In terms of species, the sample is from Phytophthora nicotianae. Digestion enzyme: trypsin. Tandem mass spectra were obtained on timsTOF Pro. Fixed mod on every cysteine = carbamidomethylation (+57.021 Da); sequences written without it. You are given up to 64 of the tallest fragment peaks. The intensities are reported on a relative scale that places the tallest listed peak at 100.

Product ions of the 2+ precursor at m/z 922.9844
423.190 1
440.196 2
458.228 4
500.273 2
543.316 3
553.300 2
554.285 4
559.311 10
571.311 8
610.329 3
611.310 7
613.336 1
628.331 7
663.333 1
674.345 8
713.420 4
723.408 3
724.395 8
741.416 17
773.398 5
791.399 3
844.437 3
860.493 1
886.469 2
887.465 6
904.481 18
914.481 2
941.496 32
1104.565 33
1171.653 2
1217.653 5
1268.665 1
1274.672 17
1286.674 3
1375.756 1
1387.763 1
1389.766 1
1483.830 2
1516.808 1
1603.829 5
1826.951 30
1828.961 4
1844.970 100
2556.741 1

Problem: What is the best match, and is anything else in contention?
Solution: QISELGIYPAVDPLDSK
Confidence: high

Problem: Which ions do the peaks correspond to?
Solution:
559.311 y5
674.345 y6 +D
773.398 y7 +V
844.437 y8 +A
941.496 y9 +P
1104.565 y10 +Y
1217.653 y11 +I
1274.672 y12 +G
1387.763 y13 +L
1516.808 y14 +E
1603.829 y15 +S
458.228 b4
571.311 b5 +L
628.331 b6 +G
741.416 b7 +I
904.481 b8 +Y
1171.653 b11 +PAV
1286.674 b12 +D
553.300 b5-H2O
554.285 b5-NH3
610.329 b6-H2O
611.310 b6-NH3
723.408 b7-H2O
724.395 b7-NH3
886.469 b8-H2O
887.465 b8-NH3
1268.665 b12-H2O
543.316 a5
713.420 a7
914.481 precursor-NH3²⁺
1844.970 precursor

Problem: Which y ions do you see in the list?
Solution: y5, y6, y7, y8, y9, y10, y11, y12, y13, y14 and y15.

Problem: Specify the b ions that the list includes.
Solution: b4, b5, b6, b7, b8, b11 and b12.

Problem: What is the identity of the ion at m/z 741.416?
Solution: The ion b7 gives the peak at m/z 741.416; it corresponds to the first 7 residues (QISELGI), charge 1+.

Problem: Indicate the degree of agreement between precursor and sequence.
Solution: Expected m/z 922.9856; deviation -1.4 ppm.